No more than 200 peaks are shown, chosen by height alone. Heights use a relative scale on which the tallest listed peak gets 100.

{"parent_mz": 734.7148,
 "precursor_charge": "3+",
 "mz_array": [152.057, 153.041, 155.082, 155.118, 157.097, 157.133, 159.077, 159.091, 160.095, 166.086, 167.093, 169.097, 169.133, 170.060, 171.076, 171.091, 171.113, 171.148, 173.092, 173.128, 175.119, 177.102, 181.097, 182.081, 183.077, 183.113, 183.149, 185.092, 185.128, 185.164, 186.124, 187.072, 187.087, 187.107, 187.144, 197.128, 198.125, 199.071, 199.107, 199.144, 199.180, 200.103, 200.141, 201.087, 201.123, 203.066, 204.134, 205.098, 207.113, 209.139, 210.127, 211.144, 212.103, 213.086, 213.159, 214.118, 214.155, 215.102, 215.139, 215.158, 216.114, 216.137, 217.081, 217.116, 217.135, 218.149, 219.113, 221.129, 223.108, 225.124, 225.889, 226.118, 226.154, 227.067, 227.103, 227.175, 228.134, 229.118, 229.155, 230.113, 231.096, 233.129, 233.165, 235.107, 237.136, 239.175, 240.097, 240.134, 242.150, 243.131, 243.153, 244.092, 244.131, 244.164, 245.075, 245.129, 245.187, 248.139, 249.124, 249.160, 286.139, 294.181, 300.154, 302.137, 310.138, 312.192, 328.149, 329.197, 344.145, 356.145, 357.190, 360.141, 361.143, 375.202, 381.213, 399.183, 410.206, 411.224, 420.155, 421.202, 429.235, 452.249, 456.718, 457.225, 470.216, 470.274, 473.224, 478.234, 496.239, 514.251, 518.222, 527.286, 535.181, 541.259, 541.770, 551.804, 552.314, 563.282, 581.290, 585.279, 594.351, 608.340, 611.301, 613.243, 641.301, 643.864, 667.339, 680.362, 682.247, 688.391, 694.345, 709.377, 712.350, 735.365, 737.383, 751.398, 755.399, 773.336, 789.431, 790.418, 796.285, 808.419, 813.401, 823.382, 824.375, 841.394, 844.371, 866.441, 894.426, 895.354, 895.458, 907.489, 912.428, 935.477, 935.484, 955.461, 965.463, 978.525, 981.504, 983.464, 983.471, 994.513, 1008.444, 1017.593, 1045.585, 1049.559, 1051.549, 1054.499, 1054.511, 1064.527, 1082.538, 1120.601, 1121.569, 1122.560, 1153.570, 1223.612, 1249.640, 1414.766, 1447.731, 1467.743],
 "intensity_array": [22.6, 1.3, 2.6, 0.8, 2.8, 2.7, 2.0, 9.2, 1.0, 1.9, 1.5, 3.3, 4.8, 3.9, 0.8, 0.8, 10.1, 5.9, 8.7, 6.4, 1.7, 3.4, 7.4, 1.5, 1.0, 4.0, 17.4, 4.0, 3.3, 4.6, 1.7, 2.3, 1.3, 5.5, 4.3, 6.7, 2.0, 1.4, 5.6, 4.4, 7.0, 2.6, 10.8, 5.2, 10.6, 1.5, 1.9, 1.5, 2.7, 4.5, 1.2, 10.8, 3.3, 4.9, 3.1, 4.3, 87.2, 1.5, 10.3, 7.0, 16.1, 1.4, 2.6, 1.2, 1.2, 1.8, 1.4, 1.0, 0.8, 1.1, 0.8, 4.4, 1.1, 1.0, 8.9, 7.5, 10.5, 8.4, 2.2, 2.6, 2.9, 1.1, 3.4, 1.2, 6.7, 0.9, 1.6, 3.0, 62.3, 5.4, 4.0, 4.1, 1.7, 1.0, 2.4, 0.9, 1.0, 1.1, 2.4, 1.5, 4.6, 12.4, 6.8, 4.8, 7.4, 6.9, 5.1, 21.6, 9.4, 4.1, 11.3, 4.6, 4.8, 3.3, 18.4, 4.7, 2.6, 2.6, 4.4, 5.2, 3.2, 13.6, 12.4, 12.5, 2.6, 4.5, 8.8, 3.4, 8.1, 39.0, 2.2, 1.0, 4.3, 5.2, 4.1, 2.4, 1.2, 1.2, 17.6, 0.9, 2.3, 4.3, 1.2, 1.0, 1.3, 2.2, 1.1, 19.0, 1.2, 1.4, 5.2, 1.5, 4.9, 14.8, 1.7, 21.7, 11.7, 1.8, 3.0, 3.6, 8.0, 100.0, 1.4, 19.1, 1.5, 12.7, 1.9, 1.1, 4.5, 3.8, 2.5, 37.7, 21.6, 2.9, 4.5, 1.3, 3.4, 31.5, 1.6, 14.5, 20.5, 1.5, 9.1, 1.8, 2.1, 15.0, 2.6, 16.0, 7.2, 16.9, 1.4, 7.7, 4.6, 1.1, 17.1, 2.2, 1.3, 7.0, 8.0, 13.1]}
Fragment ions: 157.097 int. VG; 159.077 int. AS; 169.097 int. AP; 171.113 b1; 173.092 int. EA-CO; 181.097 int. PT-H2O; 183.077 int. EA-H2O; 183.149 int. PI-CO; 185.092 int. DP-CO; 187.144 int. IT-CO; 197.128 int. IT-H2O; 199.107 int. PT; 201.087 int. EA; 201.123 int. VE-CO; 203.066 int. SD; 207.113 int. SF-CO; 211.144 int. PI; 213.086 int. DP; 214.118 int. AAA; 214.155 a2; 215.139 int. IT; 215.158 a2 13C; 228.134 int. AVG; 229.118 int. VE; 231.096 int. TE; 235.107 int. SF; 242.150 b2; 243.153 b2 13C; 294.181 y2; 300.154 int. AVE; 302.137 int. TEA; 310.138 int. PTE-H2O; 312.192 int. PIT; 328.149 int. PTE; 381.213 y3; 452.249 y4; 514.251 int. PITSD; 541.259 int. PTEAAA; 551.804 y12-H2O++; 563.282 y5-H2O; 581.290 y5; 611.301 int. PITSDP; 667.339 y14-NH3++; 680.362 y6; 737.383 b7-H2O; 751.398 y7; 755.399 b7; 790.418 y8-H2O; 808.419 y8; 907.489 y9; 935.484 b9-H2O; 978.525 y10; 1049.559 y11; 1064.527 b10-H2O; 1082.538 b10; 1120.601 y12; 1153.570 b11; 1249.640 y13; 1447.731 y15
Proposed peptide: [Carbamidomethyl]-LAPITSDPTEAAAVGAVEASFK, probability 0.85 or something unlisted, probability 0.15
Formula: C97H156N24O34; Matched intensity: 55%; Bonds covered: 15 of 21; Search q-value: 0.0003; Taxon: Mus musculus; Observed mass: 2201.123 Da

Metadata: Taxon: Mus musculus. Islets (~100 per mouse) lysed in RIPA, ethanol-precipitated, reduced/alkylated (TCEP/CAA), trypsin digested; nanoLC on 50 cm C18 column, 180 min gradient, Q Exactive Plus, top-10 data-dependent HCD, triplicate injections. Sample conditions: strain: NOD; material: pancreatic islets. Proteolytic enzyme: trypsin. Where isotope peaks gave a fragment's charge, it was converted to its singly charged m/z.